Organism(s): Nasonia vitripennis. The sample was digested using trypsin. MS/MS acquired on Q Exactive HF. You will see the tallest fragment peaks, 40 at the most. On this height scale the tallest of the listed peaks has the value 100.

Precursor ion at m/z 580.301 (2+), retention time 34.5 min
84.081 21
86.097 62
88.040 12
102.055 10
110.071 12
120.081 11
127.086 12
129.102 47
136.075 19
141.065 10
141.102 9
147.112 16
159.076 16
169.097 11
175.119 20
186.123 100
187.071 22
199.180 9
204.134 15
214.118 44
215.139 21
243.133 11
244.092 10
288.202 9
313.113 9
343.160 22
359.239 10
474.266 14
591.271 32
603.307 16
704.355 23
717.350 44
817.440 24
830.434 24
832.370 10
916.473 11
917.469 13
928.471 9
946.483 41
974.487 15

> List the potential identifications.
NVELLSNNEK [0.99]

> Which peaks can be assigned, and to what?
Imm-K-NH3 (84.08), Imm-L/I (86.10), Imm-E (102.06), y1-H2O (129.10), y1 (147.11), a2 (186.12), b2 (214.12), internal EL-CO (215.14), internal EL (243.13), b3 (343.16), y5 (591.27), y6 (704.36), y7 (817.44), y8-H2O (928.47), y8 (946.48)
Probably co-isolated: ADGSLNEDALR (2+, m/z 580.78): y1 (175.12), b2 (187.07), b3 (244.09), y2 (288.20), y3 (359.24), y4 (474.27), y5 (603.31), y6 (717.35), y7 (830.43), y8 (917.47), y9 (974.49)